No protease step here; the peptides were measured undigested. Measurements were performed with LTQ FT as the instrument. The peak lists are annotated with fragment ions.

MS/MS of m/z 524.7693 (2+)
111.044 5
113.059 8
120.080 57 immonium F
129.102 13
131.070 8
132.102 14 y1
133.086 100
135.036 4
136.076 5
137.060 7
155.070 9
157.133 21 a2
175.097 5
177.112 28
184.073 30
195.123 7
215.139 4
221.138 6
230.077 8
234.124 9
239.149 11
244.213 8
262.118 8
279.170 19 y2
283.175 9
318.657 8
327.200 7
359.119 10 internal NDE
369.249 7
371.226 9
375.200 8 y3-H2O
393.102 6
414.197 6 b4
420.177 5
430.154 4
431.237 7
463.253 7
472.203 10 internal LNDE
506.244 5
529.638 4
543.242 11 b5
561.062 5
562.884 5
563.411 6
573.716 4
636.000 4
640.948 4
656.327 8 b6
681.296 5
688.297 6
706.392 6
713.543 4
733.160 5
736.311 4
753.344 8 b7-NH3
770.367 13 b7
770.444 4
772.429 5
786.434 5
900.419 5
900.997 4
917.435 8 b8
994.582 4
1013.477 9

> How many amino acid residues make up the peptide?
9 residues in total.

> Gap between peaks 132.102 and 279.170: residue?
The residue mass of phenylalanine (F) is 147.068, which matches the gap of 147.068.

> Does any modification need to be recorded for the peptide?
No reportable modification.

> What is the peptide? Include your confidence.
ALNDEINFL
Conf.: 0.99